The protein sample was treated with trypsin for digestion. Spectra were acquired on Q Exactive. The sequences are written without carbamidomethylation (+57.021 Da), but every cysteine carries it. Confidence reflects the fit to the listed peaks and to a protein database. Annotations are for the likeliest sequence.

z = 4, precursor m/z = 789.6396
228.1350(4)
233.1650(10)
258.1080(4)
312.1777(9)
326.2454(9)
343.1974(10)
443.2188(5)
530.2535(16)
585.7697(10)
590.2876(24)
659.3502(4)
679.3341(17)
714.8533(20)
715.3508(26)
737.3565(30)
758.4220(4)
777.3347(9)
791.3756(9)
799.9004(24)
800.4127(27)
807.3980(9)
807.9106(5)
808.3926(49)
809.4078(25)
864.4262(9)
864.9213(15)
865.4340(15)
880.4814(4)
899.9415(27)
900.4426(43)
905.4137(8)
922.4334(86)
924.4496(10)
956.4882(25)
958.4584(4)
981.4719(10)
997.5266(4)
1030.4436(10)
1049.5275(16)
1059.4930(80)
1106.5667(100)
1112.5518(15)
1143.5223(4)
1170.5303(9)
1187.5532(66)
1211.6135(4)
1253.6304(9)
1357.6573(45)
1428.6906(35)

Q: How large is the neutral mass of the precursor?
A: 3154.529 Da; that is (m/z − 1.00728) times 4.

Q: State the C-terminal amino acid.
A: Residue: arginine (R).

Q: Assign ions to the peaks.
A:
312.1777	y2+
443.2188	y3+
590.2876	y4+
737.3565	y5+
808.3926	y6+
922.4334	y7+
1059.4930	y8+
530.2535	y8++
1187.5532	y9+
799.9004	y14++
956.4882	y17++
1049.5275	y18++
343.1974	b4+
1357.6573	b12+
679.3341	b12++
1428.6906	b13+
714.8533	b13++
864.4262	b16++
899.9415	b17++
1170.5303	y9-NH3+
585.7697	y9-NH3++
228.1350	int(AGV)
258.1080	int(AEG)
715.3508	b13++ iso1
864.9213	b16++ iso1
900.4426	b17++ iso1

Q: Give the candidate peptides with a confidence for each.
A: TLAGVEDEDKWLAEGIAGIQHNAFFMHR
Chance of being right: 0.99

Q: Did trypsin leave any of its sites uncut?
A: The enzyme failed to cut after K10, giving a count of 1.

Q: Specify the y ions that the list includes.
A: y2, y3, y4, y5, y6, y7, y8, y9, y14, y17 and y18.

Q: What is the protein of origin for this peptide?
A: Vacuolar protein sorting-associated protein 35B (VPS35B, F4I0P8), residues 3 to 30; it is shared, with other genes numbering 3.

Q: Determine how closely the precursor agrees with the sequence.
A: Referenced to the computed m/z of 789.6396, the error is -0.1 ppm.